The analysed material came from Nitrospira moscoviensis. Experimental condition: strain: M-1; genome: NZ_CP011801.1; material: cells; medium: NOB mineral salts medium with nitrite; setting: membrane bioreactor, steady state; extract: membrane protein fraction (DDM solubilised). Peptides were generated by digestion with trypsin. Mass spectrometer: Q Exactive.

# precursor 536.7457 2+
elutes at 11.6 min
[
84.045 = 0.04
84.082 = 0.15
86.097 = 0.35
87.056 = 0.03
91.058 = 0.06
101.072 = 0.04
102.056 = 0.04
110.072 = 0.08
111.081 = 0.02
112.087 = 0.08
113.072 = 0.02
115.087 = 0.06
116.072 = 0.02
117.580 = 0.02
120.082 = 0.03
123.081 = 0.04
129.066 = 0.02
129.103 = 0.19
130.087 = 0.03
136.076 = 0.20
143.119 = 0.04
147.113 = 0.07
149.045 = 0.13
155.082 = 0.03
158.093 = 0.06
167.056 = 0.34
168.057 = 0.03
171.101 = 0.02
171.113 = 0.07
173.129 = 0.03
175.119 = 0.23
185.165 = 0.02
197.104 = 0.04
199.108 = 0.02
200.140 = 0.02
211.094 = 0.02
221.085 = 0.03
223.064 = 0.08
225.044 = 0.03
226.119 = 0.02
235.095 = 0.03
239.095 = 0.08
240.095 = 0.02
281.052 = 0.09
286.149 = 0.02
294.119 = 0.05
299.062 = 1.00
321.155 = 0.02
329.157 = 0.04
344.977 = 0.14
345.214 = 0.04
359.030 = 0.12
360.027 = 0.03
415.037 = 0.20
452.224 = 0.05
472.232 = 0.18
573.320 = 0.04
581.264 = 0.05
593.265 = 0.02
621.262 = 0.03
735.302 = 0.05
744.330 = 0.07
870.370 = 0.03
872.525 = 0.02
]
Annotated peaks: y1 175.119, immonium Y 136.076, immonium R-NH3 112.087, y5 744.330, y1-NH3 158.093, b6 735.302, y4 581.264, y3 452.224, immonium E-H2O 84.045, immonium E 102.056, b3 329.157, immonium N 87.056, b5 621.262, y2-NH3 321.155, a5 593.265
First choice: [Formyl]-SGRYENYR - 0.30